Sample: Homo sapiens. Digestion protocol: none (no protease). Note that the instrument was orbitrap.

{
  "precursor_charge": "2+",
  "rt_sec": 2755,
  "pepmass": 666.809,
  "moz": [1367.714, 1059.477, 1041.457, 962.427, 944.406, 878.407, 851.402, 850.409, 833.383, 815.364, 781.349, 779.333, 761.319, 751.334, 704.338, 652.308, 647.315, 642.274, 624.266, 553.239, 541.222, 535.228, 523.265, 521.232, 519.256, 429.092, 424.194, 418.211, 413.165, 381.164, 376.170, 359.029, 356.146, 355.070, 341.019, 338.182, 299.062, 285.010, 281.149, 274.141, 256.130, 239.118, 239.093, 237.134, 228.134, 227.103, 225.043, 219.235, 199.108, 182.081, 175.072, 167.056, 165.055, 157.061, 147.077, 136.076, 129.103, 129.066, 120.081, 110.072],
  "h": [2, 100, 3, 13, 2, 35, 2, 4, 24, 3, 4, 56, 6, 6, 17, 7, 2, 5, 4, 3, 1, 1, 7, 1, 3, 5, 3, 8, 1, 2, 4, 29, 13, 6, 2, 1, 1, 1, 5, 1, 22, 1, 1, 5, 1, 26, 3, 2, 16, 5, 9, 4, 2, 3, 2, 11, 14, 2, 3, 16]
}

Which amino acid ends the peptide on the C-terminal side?
Tyrosine (Y).

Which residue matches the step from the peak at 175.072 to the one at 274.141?
gap=99.069; residue=valine (V); residue mass=99.068

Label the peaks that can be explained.
y1 +Y at 182.081, y2 +V at 281.149, y3 +H at 418.211, y4 +T at 519.256, y6 +GA at 647.315, y7 +G at 704.338, y8 +E at 833.383, y9 +E at 962.427, y10 +P at 1059.477, b2 +SS at 175.072, b3 +V at 274.141, y8-H2O at 815.364, y9-H2O at 944.406, y10-H2O at 1041.457, y10-H2O++ at 521.232, b2-H2O at 157.061, b3-H2O at 256.130, a2 at 147.077, internal-GA at 129.066, internal-PE-CO at 199.108, internal-PE at 227.103, internal-HV at 237.134, internal-THV at 338.182, internal-PEE at 356.146, internal-PEEG at 413.165, imm H at 110.072, imm Y at 136.076

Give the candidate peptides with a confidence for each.
SSVPEEGGATHVY - 99%

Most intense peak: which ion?
It is y10 at m/z 1059.477: the last 10 residues (PEEGGATHVY), charge 1+.

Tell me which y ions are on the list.
y1, y2, y3, y4, y6, y7, y8, y9 and y10.

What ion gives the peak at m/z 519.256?
The ion y4 accounts for m/z 519.256: the last 4 residues (THVY), charge 1+.

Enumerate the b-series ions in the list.
b2 and b3.